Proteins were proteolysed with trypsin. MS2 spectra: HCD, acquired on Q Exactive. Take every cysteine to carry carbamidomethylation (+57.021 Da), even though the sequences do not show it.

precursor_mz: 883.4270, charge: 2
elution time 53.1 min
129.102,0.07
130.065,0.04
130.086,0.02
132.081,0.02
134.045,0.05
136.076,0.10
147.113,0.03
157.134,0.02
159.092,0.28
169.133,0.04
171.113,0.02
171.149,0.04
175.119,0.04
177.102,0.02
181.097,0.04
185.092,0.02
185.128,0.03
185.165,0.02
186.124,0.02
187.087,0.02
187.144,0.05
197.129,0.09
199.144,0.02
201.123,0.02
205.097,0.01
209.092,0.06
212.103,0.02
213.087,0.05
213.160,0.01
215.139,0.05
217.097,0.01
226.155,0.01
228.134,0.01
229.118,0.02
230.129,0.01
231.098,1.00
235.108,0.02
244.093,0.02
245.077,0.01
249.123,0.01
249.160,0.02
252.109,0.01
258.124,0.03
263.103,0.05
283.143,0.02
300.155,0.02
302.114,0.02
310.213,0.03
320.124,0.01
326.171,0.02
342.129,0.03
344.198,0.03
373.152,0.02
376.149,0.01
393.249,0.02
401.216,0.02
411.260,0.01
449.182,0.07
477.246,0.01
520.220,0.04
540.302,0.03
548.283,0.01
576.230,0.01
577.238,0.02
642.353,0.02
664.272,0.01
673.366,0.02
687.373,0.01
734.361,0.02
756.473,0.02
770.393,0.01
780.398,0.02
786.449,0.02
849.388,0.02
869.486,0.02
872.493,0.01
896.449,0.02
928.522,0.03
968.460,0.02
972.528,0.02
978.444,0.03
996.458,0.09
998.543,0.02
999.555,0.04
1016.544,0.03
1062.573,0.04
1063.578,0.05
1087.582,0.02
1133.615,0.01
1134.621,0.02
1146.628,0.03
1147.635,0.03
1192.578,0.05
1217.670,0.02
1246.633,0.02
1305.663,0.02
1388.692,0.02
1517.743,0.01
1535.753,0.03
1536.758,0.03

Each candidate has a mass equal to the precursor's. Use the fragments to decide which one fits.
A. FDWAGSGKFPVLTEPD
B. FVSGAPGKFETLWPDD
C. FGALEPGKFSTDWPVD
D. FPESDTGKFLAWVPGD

A. Matched b and y ions per candidate: 14 for A, 1 for B, 2 for C and 3 for D.

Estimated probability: 0.99
Annotation:
- 134.045: y1+
- 231.098: y2+
- 770.393: y7+
- 1246.633: y12+
- 263.103: b2+
- 449.182: b3+
- 520.220: b4+
- 577.238: b5+
- 664.272: b6+
- 849.388: b8+
- 996.458: b9+
- 1192.578: b11+
- 1305.663: b12+
- 1535.753: b14+
- 213.087: y2-H2O+
- 342.129: y3-H2O+
- 978.444: b9-H2O+
- 1388.692: b13-H2O+
- 1517.743: b14-H2O+
- 235.108: a2+
- 968.460: a9+
- 169.133: int. PV-CO
- 185.165: int. VL-CO
- 186.124: int. GK
- 187.144: int. LT-CO
- 197.129: int. PV
- 213.160: int. VL
- 215.139: int. LT
- 230.129: int. WA-CO
- 258.124: int. WA
- 302.114: int. DW
- 310.213: int. PVL
- 344.198: int. FPV
- 373.152: int. DWA
- 411.260: int. PVLT
- 540.302: int. PVLTE
- 159.092: Imm-W
- 1536.758: b14+ isotope